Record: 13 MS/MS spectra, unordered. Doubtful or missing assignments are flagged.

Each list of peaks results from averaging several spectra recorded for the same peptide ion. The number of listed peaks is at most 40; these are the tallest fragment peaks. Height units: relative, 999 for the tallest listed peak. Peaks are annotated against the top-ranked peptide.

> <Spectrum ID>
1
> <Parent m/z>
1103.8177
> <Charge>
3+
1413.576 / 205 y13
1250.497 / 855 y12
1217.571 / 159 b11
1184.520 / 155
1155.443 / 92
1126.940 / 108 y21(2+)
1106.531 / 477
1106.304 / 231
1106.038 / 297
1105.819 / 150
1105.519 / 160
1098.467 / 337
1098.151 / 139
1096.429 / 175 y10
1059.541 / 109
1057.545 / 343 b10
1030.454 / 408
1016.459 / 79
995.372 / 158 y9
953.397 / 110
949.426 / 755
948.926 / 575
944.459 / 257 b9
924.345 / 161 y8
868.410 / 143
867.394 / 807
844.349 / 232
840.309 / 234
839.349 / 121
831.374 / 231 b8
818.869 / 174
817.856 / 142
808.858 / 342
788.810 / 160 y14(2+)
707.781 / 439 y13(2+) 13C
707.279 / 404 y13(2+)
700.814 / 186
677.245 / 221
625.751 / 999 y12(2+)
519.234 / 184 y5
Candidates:
1) IPATDFDALIC[+57.0215]GSGSEVYYPGTANC[+57.0215]MDAEGK [highly likely, 90%]
Modified residues: carbamidomethylation on C11 and carbamidomethylation on C25
Order taken from the database: I1-A8, G12-V17, P20-G21, N24-M26, D27-K31

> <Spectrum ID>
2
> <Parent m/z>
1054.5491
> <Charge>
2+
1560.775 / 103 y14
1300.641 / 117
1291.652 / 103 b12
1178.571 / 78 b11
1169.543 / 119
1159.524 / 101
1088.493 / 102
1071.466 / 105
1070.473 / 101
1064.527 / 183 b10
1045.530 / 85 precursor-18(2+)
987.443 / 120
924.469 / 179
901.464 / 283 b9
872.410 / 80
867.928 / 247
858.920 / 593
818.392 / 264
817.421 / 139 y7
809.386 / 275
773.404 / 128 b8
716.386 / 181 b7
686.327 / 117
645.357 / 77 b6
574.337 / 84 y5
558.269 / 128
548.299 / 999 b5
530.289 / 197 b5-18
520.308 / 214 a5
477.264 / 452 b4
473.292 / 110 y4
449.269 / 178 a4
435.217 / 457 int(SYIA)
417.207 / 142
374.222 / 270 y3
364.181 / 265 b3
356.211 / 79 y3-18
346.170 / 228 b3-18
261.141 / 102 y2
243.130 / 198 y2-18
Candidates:
1) ISYIAPAGQYNLQDTVLEL [almost certain, 99%]
Modified residues: none
Order taken from the database: I1-Y3, Q13-D14, E18-L19

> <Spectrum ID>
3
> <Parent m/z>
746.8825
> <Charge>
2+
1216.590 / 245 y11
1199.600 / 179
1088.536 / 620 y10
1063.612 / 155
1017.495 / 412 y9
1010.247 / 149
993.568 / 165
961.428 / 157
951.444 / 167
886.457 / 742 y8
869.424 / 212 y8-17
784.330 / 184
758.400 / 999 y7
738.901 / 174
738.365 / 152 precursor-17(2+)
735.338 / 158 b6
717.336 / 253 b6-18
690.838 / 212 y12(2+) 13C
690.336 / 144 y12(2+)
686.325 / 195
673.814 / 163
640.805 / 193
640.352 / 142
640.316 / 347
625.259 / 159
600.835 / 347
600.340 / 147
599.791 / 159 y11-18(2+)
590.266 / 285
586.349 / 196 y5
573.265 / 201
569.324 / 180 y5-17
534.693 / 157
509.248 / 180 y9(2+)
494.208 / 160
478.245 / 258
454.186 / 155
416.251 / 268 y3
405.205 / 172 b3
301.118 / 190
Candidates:
1) IYQAMQGDAVLQR [almost certain, 99%]
Modified residues: none
Order taken from the database: G7-D8, A9-V10, L11-R13

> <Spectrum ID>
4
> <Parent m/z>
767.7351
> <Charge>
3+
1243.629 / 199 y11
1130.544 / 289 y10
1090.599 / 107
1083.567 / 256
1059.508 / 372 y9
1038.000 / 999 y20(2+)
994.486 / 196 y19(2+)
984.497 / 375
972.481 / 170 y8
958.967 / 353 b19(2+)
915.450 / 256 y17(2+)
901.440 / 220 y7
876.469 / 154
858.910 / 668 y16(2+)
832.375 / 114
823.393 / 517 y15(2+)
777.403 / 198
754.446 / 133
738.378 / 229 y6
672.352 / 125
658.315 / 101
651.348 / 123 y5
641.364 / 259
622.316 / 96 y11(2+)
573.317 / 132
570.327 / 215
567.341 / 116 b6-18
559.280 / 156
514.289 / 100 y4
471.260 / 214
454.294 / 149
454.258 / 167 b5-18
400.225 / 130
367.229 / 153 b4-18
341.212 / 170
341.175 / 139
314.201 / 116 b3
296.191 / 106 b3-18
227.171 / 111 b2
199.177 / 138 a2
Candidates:
1) IISASIAGDMVLASAYSHELPR [almost certain, 99%]
Modified residues: none
Order taken from the database: A4-S5, G8-V11, L20-R22

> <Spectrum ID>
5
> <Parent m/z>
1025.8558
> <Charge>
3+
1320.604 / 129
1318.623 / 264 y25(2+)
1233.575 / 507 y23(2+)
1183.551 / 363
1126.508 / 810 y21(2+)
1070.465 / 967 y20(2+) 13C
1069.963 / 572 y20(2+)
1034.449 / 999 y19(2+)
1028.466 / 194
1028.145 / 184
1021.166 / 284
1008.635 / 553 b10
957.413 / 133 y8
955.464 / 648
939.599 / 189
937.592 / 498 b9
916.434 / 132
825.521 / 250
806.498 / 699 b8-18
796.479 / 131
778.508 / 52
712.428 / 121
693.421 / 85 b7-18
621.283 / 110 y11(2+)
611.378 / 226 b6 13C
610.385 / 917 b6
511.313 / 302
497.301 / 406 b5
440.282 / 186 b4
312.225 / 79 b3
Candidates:
1) IVVQGITILAPTNSPNTDGINPDSC[+57.0215]SHVR [highly likely, 90%]
Modified residues: carbamidomethylation on C25
Order taken from the database: I1-V3, T7-I8, P11-D18, G19-N21, P22-R29

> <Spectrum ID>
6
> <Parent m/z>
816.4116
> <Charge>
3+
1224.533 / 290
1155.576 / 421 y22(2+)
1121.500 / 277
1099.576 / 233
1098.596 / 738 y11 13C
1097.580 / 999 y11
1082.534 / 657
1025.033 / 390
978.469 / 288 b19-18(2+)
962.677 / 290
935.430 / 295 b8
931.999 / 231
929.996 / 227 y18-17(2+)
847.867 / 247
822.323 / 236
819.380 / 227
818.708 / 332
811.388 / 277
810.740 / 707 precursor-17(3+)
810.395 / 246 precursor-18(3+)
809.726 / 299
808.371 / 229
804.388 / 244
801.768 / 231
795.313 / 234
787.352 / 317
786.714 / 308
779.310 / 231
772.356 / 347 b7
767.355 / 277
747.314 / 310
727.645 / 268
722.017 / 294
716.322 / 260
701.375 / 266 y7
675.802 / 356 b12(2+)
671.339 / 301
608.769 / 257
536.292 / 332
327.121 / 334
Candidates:
1) HFDTASLYGTEKPLGEGVAEAVR [about even, 60%]
2) another sequence or form [about even, 40%]

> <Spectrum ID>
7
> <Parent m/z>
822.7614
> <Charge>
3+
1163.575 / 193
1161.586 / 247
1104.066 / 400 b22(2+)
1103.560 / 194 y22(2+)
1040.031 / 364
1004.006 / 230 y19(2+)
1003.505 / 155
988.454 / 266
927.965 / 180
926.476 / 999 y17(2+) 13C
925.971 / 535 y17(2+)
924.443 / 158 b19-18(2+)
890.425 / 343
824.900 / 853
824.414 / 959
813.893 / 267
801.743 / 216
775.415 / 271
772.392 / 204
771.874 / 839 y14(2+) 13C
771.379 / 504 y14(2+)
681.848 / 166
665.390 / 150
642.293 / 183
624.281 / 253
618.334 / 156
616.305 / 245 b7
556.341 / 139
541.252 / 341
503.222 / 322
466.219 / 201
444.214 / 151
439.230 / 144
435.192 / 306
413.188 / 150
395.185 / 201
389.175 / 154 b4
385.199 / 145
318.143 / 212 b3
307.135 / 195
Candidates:
1) IM[+15.9949]GAAGVPLVPGYHGADQDVELLK [highly likely, 90%]
Modified residues: oxidation on M2
Order taken from the database: I1-M2, G6-V7, P8-V10, P11-L22, L23-K24

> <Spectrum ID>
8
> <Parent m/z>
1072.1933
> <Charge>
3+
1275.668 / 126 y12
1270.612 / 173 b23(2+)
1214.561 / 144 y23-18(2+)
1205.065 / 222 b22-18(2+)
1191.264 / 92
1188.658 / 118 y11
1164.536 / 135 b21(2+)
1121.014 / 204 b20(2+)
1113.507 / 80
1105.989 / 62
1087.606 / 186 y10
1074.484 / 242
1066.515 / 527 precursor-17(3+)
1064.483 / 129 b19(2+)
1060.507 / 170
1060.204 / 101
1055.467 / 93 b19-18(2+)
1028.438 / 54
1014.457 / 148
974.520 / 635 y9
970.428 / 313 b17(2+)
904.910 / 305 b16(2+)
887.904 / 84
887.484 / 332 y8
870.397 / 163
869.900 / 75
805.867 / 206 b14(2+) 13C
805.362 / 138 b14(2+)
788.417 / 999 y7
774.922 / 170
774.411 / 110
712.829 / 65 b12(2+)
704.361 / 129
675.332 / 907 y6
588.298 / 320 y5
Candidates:
1) IMHIC[+57.0215]NEEGLNLNAQAMSTLSVISQGDLR [highly likely, 90%]
Modified residues: carbamidomethylation on C5
Order taken from the database: I1-L12, N13-A14, Q15-A16, Q25-R29

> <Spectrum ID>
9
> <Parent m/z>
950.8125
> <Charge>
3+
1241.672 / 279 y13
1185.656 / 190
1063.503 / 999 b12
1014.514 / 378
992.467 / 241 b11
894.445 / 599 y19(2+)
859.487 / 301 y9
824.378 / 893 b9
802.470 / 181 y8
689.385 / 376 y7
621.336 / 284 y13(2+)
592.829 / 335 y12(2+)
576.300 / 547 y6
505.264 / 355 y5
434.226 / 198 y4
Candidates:
1) HAVPSSSSAPAAPSSSSTGPLDGLIAATSAR [highly likely, 90%]
Modified residues: none
Order taken from the database: H1-A9, P10-A11, P13-T18, P20-D22, T28-R31

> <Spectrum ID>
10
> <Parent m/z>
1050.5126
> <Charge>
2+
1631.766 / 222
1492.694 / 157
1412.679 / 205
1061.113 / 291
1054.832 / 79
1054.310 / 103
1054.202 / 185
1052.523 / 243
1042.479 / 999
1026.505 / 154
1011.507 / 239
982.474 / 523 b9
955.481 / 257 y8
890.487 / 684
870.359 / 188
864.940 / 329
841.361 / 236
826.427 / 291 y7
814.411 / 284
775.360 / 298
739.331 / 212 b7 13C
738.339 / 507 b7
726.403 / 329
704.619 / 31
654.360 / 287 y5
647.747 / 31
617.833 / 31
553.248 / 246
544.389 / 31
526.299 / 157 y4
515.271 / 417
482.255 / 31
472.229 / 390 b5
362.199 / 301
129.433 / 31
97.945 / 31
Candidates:
1) GVSEVHEMLYETAQHLTR [highly likely, 90%]
Modified residues: none
Order taken from the database: G1-V5, H6-E7, M8-L9, T12-A13, H15-R18

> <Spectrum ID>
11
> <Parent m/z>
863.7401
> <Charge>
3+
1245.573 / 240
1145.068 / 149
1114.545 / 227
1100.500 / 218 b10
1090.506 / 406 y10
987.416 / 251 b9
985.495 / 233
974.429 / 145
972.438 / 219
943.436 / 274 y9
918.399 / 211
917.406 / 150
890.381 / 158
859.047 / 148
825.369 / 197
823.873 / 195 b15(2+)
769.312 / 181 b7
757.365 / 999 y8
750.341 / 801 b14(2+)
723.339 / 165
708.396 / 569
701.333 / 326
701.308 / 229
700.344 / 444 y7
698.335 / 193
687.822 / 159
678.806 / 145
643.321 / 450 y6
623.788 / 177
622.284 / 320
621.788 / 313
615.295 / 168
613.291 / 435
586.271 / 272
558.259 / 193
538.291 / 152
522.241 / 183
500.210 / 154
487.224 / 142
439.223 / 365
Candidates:
1) HSFPDGQFALGENVFWGGPGGAWR [highly likely, 90%]
Modified residues: none
Order taken from the database: H1-Q7, F8-A9, G11-V14, P19-R24

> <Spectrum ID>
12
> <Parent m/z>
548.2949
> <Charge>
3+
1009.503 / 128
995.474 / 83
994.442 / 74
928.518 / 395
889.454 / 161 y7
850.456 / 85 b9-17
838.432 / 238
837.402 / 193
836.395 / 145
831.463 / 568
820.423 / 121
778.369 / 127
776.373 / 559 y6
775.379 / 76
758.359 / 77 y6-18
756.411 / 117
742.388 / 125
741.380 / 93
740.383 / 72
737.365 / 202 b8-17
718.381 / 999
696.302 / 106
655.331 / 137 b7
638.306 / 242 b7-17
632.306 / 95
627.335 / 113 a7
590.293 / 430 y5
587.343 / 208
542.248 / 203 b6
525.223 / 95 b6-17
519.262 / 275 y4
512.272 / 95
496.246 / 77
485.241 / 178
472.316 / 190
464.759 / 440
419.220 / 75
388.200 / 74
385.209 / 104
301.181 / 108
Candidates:
1) IENAGGIVIWAGTWR [almost certain, 99%]
Modified residues: none
Order taken from the database: I1-G6, G12-R15

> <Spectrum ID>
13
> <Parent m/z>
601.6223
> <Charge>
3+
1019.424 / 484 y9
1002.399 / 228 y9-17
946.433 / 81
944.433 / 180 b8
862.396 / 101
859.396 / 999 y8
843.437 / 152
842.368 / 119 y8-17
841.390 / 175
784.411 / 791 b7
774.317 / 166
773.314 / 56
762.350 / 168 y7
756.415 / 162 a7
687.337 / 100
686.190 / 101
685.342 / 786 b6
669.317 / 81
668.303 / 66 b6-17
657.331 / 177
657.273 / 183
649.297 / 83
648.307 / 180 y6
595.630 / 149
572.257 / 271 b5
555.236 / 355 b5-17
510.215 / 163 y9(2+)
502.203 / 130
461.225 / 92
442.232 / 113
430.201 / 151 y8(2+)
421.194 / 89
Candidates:
1) KDEAQIVC[+57.0215]PNC[+57.0215]NGLGK [highly likely, 90%]
Modified residues: carbamidomethylation on C8 and carbamidomethylation on C11
Order taken from the database: K1-Q5, C11-K16

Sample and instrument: Species of origin: Zea mays. Fragmentation was done with CID.